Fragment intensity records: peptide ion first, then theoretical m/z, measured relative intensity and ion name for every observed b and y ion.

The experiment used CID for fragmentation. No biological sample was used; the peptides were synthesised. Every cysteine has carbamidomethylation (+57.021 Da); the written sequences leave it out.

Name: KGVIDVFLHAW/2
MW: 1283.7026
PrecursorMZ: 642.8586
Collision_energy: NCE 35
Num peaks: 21
205.097 30 y1
276.134 70 y2
285.192 10 b3
398.276 60 b4
413.193 110 y3
505.295 999 b9++
513.303 80 b5
526.277 120 y4
540.814 919 b10++
550.300 130 y9++
612.372 90 b6
673.346 70 y5
759.440 70 b7
772.414 90 y6
872.524 440 b8
887.441 110 y7
1000.525 60 y8
1009.583 190 b9
1080.620 20 b10
1099.594 20 y9
1156.615 110 y10

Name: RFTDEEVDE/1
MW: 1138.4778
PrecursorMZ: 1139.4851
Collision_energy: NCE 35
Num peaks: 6
405.224 10 b3
520.251 320 b4
649.294 70 b5
778.337 130 b6
877.405 50 b7
992.432 999 b8

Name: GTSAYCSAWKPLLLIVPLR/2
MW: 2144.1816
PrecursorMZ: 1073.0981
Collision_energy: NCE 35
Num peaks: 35
385.256 70 y3
480.209 10 b5
484.324 60 y4
597.408 50 y5
605.271 10 b11++
640.240 20 b6
674.447 10 y11++
709.966 20 y12++
710.492 120 y6
718.356 20 b13++
727.272 10 b7
753.482 20 y13++
798.309 50 b8
823.576 40 y7
831.440 20 b15++
833.497 90 y14++
915.029 90 y15++
929.500 20 b17++
936.660 40 y8
950.547 70 y16++
984.388 80 b9
994.064 50 y17++
1033.713 999 y9
1044.587 10 y18++
1112.483 30 b10
1161.808 340 y10
1322.620 20 b12
1347.887 260 y11
1418.925 80 y12
1435.704 40 b13
1505.957 100 y13
1548.788 30 b14
1661.872 20 b15
1665.987 60 y14
1760.940 60 b16

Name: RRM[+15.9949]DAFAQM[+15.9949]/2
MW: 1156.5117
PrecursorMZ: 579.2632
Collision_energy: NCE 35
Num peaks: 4
313.210 125 b2
397.192 250 b6++
496.740 999 b8++
992.473 125 b8

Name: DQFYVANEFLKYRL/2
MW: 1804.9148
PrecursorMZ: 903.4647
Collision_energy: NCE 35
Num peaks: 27
288.203 60 y2
391.161 240 b3
451.266 210 y3
541.803 20 y8++
554.225 120 b4
577.322 70 y9++
579.361 320 y4
626.856 60 y10++
653.293 100 b5
692.445 190 y5
708.388 150 y11++
724.330 50 b6
781.922 569 y12++
838.373 769 b7
839.514 450 y6
845.951 839 y13++
967.416 80 b8
968.556 210 y7
1082.599 450 y8
1114.484 40 b9
1153.636 999 y9
1227.568 60 b10
1252.705 519 y10
1355.663 10 b11
1415.768 220 y11
1518.726 80 b12
1562.837 70 y12

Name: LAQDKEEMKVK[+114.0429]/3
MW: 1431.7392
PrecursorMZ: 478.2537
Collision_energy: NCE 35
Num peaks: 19
185.128 100 b2
261.156 30 y1
310.183 20 y4++
313.187 10 b3
343.179 10 b6++
360.224 20 y2
407.701 30 b7++
428.214 20 b4
488.319 40 y3
503.273 20 y7++
537.268 20 b9++
560.787 190 y8++
586.803 60 b10++
619.360 40 y4
624.816 949 y9++
660.335 999 y10++
685.352 10 b6
748.402 10 y5
814.394 20 b7

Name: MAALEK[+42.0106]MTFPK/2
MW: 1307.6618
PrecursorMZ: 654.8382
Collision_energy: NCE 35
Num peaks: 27
203.085 30 b2
244.166 609 y2
274.122 140 b3
387.206 70 b4
391.234 789 y3
397.217 20 y6++
409.201 10 b7++
459.725 20 b8++
461.739 20 y7++
492.282 170 y4
516.249 90 b5
518.281 70 y8++
533.259 40 b9++
553.799 130 y9++
581.785 40 b10++
589.318 100 y10++
623.322 300 y5
686.354 120 b6
793.428 220 y6
817.395 160 b7
918.442 719 b8
922.470 330 y7
1035.554 170 y8
1065.511 999 b9
1106.591 160 y9
1162.563 80 b10
1177.629 30 y10

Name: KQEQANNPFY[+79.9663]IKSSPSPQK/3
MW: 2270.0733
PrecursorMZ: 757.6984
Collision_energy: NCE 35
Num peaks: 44
257.161 40 b2
350.175 10 b6++
365.690 10 y7++
372.224 170 y3
386.203 50 b3
407.196 30 b7++
429.738 60 y8++
455.723 40 b8++
459.256 40 y4
486.280 90 y9++
514.262 50 b4
529.257 50 b9++
556.309 200 y5
585.299 70 b5
607.794 120 y10++
643.341 240 y6
650.772 160 b10++
681.329 70 y11++
699.342 130 b6
707.314 60 b11++
729.855 519 y12++
730.373 999 y7
771.361 40 b12++
786.877 170 y13++
813.385 300 b7
814.877 150 b13++
843.898 110 y14++
858.468 340 y8
879.417 230 y15++
906.919 20 b15++
910.438 30 b8
943.446 40 y16++
950.435 130 b16++
971.552 300 y9
998.962 320 b17++
1007.967 100 y17++
1057.506 110 b9
1062.991 579 b18++
1071.996 150 y18++
1214.582 170 y10
1300.536 120 b10
1361.650 30 y11
1413.620 160 b11
1458.703 80 y12

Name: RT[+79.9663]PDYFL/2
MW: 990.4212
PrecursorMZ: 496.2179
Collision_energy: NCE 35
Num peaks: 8
279.170 330 y2
338.122 40 b2
430.671 380 b6++
442.234 220 y3
550.202 20 b4
654.313 40 y5
713.265 529 b5
860.334 999 b6

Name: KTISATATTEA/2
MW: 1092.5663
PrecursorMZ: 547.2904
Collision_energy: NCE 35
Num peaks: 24
219.098 80 y2
230.150 160 b2
251.155 10 b5++
301.679 50 b6++
320.145 110 y3
337.198 20 b7++
343.234 110 b3
387.721 30 b8++
421.193 170 y4
430.266 210 b4
438.245 80 b9++
492.230 280 y5
501.303 470 b5
502.767 999 b10++
593.278 200 y6
602.351 320 b6
664.315 160 y7
673.388 300 b7
751.347 170 y8
774.436 220 b8
864.431 280 y9
875.483 260 b9
965.479 30 y10
1004.526 30 b10

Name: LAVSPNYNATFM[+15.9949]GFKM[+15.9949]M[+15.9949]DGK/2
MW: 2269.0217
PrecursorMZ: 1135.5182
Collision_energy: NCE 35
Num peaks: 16
613.232 100 y5
741.327 100 y6
930.468 400 b9
945.417 200 y8
950.407 999 y16++
993.923 899 y17++
1031.516 100 b10
1033.955 699 b18++
1043.458 100 y18++
1062.465 300 b19++
1092.452 200 y9
1239.521 200 y10
1340.568 200 y11
1411.605 200 y12
1525.648 200 y13
1899.807 100 y16